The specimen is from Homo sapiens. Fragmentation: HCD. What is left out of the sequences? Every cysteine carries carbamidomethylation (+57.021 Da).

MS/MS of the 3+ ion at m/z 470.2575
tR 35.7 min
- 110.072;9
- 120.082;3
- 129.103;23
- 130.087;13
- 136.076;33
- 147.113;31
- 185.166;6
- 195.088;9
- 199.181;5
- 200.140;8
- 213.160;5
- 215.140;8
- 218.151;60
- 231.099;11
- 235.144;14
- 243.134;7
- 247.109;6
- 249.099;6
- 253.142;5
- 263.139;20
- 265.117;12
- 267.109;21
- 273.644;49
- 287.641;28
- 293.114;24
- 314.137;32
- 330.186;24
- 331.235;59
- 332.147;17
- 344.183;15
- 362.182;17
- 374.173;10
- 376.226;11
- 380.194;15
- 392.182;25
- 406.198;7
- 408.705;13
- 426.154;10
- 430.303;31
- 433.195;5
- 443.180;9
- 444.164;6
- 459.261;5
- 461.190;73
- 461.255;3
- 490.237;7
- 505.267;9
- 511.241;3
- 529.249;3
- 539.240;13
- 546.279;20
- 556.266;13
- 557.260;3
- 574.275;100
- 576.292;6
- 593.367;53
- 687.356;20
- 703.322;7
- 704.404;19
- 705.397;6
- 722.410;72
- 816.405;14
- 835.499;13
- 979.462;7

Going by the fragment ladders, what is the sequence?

Precursor m/z 470.2575 at 3+ works out to 1407.751 Da neutral mass.

y series read C-terminus first; origin at water plus a proton (19.018):
y1 147.113: +128.095 = K
y2 218.151: +71.038 = A
y3 331.235: +113.084 = L/I
y4 430.303: +99.068 = V
y5 593.367: +163.064 = Y
y6 722.410: +129.043 = E
y7 835.499: +113.089 = L/I
The whole peptide (MH+) lies 573.26 above the last y ion, matching unidentified residues

We read the b series from the N-terminus, starting from a proton (1.007):
b2 195.088: +194.081 = possibly G + H (order not shown)
b3 332.147: +137.059 = H
b4 461.190: +129.043 = E
b5 574.275: +113.085 = L/I
b6 687.356: +113.081 = L/I
b7 816.405: +129.049 = E
b8 979.462: +163.057 = Y

The steps fix <194.081>HELLEYVLAK, where a mass stands for residues that they leave open. L is written for L/I.

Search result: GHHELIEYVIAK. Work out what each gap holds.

- GH: calculated 194.080, observed 194.081
The whole peptide comes to 1407.751 Da, against 1407.751 measured.

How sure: confident, 99%
Ion assignments: 147.113: y1+, 218.151: y2+, 331.235: y3+, 430.303: y4+, 593.367: y5+, 722.410: y6+, 835.499: y7+, 195.088: b2+, 332.147: b3+, 461.190: b4+, 231.099: b4++, 574.275: b5+, 287.641: b5++, 687.356: b6+, 344.183: b6++, 816.405: b7+, 408.705: b7++, 979.462: b8+, 490.237: b8++, 129.103: y1-H2O+, 130.087: y1-NH3+, 200.140: y2-H2O+, 704.404: y6-H2O+, 314.137: b3-H2O+, 443.180: b4-H2O+, 556.266: b5-H2O+, 433.195: a4+, 546.279: a5+, 185.166: int VI-CO, 213.160: int VI, 215.140: int EL-CO, 235.144: int YV-CO, 243.134: int EL, 249.099: int HE-H2O, 263.139: int YV, 265.117: int EY-CO, 267.109: int HE, 293.114: int EY, 362.182: int HEL-H2O, 374.173: int EYV-H2O, 376.226: int YVI, 380.194: int HEL, 392.182: int EYV, 406.198: int IEY, 505.267: int IEYV, 110.072: imm(H), 136.076: imm(Y)